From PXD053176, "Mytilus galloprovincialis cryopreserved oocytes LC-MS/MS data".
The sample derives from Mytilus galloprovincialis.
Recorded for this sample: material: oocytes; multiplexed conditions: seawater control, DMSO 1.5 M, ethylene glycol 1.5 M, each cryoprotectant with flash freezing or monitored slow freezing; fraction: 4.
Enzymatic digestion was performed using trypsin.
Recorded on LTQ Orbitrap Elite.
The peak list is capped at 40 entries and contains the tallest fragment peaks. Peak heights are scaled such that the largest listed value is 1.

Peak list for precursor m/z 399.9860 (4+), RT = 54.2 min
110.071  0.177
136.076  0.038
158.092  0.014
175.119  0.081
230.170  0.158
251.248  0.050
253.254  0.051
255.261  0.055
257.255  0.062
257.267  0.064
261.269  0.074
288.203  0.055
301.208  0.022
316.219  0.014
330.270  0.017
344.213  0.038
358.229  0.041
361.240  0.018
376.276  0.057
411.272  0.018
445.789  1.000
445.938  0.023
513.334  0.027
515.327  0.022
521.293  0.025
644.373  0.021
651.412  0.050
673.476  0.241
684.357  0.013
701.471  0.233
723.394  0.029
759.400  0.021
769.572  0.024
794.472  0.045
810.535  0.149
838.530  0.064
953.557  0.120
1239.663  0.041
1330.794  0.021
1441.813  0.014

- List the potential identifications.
  (tmt)-NK(tmt)HDENLLR (99%)

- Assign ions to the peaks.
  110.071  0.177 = immonium H
136.076  0.038 = ?
158.092  0.014 = y1-NH3
175.119  0.081 = y1
230.170  0.158 = intact tag
251.248  0.050 = ?
253.254  0.051 = ?
255.261  0.055 = ?
257.255  0.062 = ?
257.267  0.064 = ?
261.269  0.074 = ?
288.203  0.055 = y2
301.208  0.022 = ?
316.219  0.014 = a1
330.270  0.017 = ?
344.213  0.038 = b1
358.229  0.041 = ?
361.240  0.018 = ?
376.276  0.057 = ?
411.272  0.018 = ?
445.789  1.000 = ?
445.938  0.023 = ?
513.334  0.027 = ?
515.327  0.022 = y4
521.293  0.025 = ?
644.373  0.021 = y5
651.412  0.050 = ?
673.476  0.241 = a2
684.357  0.013 = ?
701.471  0.233 = b2
723.394  0.029 = ?
759.400  0.021 = y6
769.572  0.024 = ?
794.472  0.045 = ?
810.535  0.149 = a3
838.530  0.064 = b3
953.557  0.120 = b4
1239.663  0.041 = ?
1330.794  0.021 = ?
1441.813  0.014 = ?

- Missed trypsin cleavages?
  Yes; the enzyme missed 1, after K2.

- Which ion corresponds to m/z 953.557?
  The m/z 953.557 peak is b4, meaning the first 4 residues (NKHD), charge 1+.

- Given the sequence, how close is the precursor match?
  Calculated m/z 399.9860 implies an error of 0.0 ppm.